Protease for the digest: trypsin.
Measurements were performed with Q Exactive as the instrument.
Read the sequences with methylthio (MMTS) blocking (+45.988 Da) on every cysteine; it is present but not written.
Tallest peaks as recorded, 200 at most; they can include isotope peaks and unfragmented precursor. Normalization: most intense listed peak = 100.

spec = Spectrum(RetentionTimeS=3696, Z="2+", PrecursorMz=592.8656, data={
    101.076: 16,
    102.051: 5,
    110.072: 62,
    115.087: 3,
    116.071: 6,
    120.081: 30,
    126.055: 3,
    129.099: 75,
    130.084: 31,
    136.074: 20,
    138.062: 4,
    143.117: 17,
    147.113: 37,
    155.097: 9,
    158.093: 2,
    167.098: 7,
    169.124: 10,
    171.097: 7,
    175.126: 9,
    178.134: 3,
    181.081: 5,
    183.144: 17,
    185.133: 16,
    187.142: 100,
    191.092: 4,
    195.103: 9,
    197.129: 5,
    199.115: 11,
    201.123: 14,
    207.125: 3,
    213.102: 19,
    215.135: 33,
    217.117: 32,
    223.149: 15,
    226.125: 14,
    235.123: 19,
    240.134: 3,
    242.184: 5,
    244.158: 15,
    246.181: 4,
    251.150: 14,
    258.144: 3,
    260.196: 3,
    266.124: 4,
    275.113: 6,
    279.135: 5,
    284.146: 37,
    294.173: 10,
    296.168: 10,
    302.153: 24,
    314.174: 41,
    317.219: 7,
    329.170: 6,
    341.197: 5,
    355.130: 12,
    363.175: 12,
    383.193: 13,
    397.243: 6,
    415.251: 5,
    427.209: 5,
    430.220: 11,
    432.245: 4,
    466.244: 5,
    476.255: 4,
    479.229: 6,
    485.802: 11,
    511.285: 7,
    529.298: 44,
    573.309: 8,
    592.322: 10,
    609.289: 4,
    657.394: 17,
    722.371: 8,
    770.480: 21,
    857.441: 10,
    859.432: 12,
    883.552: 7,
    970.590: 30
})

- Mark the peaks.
  y1: 147.11
y2: 246.18
y3: 317.22
y4: 432.25
y5: 529.30
y6: 657.39
y7: 770.48
y8: 883.55
y9: 970.59
y9 2+: 485.80
b2: 215.14
b4: 415.25
y1-NH3: 130.08
y5-H2O: 511.29
b2-H2O: 197.13
b4-H2O: 397.24
a2: 187.14
internal PDAV: 383.19

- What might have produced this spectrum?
  TLSIIKPDAVK [secure]

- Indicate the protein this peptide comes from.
  Nucleoside diphosphate kinase (ndk, A8FKC1), residues 4 to 14.

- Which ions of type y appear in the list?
  y1, y2, y3, y4, y5, y6, y7, y8 and y9.